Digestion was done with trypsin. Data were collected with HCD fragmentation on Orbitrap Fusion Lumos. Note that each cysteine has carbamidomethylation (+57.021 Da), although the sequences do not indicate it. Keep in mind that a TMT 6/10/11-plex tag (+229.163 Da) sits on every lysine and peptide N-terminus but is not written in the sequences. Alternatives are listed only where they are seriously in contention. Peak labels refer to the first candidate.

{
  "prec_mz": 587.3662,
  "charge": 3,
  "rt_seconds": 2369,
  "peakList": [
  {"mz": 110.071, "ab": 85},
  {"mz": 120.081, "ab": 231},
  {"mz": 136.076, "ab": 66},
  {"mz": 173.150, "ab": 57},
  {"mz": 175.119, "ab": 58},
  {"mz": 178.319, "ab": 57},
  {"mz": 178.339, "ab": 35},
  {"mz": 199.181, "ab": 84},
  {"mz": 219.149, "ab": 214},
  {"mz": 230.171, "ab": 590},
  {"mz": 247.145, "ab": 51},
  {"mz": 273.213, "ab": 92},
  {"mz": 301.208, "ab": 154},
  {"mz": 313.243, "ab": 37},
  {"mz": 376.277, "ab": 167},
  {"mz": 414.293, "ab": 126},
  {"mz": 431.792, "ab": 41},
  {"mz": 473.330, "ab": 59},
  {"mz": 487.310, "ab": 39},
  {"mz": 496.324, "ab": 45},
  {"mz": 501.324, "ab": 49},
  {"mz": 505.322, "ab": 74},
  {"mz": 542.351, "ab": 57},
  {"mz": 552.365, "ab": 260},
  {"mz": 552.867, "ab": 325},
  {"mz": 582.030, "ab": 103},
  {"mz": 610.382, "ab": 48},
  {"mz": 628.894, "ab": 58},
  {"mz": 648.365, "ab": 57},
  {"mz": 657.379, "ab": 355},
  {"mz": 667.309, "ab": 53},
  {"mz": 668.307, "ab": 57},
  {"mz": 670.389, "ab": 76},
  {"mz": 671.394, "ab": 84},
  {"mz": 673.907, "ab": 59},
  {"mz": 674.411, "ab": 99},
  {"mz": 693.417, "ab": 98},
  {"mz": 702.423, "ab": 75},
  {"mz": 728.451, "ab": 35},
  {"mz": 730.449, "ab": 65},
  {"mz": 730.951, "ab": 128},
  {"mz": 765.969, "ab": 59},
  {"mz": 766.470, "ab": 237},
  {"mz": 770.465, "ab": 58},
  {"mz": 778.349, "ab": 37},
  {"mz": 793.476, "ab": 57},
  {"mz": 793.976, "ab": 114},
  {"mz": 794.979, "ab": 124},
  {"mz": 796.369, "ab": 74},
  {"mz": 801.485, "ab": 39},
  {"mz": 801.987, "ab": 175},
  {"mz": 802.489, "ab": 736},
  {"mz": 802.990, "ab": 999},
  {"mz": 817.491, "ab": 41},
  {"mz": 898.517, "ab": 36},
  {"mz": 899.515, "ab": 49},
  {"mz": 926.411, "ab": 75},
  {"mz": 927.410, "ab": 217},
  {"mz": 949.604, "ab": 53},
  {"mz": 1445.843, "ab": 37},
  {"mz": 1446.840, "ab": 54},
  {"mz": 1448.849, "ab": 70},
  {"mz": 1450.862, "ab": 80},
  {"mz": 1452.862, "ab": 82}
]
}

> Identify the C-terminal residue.
Lysine (K).

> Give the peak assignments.
y1 = 376.277, y2 = 505.322, y3^2 = 431.792, y5^2 = 552.365, y7^2 = 673.907, y8^2 = 730.449, b1 = 301.208, b2 = 414.293, b3 = 542.351, b4 = 657.379, b5 = 770.465, b6 = 898.517, y2-H2O = 487.310, a1 = 273.213, whole tag = 230.171, y5^2+i = 552.867

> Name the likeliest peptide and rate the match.
#1 ALQDIQKEK	high

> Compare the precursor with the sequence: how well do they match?
-2.5 ppm, based on a calculated m/z of 587.3677.

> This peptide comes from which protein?
Early endosome antigen 1 (EEA1, Q15075), residues 1104 to 1112.